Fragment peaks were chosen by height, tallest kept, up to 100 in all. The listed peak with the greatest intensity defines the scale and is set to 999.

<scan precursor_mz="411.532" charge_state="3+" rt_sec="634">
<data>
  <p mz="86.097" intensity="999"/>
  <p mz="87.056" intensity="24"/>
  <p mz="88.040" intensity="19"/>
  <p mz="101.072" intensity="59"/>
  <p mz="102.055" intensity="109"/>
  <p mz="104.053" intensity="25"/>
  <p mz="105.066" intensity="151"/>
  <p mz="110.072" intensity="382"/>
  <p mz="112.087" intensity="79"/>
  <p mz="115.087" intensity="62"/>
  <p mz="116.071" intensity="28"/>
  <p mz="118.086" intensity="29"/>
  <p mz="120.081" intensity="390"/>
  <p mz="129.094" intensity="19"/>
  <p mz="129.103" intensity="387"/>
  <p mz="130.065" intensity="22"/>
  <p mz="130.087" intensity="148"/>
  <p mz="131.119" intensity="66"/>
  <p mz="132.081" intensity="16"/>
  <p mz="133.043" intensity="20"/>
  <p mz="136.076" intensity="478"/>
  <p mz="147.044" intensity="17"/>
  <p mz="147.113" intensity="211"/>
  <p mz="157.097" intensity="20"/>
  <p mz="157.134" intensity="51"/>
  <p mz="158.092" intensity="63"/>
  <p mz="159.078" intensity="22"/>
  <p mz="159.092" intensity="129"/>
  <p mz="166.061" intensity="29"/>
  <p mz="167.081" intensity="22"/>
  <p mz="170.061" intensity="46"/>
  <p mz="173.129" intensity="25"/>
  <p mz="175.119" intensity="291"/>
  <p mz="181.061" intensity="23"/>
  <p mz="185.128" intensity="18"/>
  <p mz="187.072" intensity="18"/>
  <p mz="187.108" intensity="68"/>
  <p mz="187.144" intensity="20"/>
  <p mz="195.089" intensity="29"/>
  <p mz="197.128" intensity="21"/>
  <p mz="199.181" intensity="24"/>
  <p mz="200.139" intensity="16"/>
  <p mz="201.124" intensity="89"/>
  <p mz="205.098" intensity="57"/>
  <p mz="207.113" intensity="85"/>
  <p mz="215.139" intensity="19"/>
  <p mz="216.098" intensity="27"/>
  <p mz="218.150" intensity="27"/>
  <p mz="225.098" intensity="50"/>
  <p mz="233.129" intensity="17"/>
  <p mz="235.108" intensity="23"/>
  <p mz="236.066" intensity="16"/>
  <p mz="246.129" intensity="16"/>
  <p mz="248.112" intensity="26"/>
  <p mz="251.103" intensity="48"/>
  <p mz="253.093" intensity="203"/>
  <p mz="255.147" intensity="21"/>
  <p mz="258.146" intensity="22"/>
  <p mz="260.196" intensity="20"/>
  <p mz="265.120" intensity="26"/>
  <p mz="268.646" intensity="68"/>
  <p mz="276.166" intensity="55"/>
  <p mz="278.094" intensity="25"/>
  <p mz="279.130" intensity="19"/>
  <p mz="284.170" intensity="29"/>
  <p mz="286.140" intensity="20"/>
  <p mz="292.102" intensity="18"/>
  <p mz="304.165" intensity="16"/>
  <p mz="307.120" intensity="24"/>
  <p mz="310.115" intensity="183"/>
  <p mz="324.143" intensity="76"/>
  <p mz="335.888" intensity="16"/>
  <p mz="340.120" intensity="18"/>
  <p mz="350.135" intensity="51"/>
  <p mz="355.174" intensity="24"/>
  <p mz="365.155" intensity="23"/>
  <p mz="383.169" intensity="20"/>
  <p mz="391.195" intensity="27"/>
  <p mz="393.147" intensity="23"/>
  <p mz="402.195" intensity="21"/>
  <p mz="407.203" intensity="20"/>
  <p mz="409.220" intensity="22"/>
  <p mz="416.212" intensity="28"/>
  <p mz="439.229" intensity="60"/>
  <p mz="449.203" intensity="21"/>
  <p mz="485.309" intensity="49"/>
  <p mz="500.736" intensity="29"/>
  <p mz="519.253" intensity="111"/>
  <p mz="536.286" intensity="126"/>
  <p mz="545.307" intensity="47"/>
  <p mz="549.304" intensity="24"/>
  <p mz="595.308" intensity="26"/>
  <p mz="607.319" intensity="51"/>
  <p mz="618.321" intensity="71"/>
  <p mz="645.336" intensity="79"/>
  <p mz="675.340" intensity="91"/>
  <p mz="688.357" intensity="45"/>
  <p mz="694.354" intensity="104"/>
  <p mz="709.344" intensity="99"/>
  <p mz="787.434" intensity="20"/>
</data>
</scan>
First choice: SQWHSAPYTR
Confidence: high
Intensity explained: 30%
Bonds covered: 8 of 9
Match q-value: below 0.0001
Source protein: Peroxisomal N(1)-acetyl-spermine/spermidine oxidase (Paox, Q8C0L6)
Protein positions: 418-427
Taxon: Mus musculus
Annotated peaks: y1 at 175.119 | y2 at 276.166 | y3 at 439.229 | y4 at 536.286 | y4^2 at 268.646 | y5 at 607.319 | y5^2 at 304.165 | y6 at 694.354 | y7^2 at 416.212 | b2 at 216.098 | y1-NH3 at 158.092 | y4-NH3 at 519.253 | y7-H2O^2 at 407.203 | y8-NH3^2 at 500.736 | Q immonium at 101.072 | H immonium at 110.072 | R-NH3 immonium at 112.087 | Y immonium at 136.076 | W immonium at 159.092

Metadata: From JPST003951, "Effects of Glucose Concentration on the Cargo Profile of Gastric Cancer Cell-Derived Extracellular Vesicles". The sample under study is from Mus musculus. Sample conditions: strain: GAN-KP gastric cancer cells; material: extracellular vesicles from conditioned medium. The proteins were cleaved with trypsin. Mass spectrometer used: Q Exactive.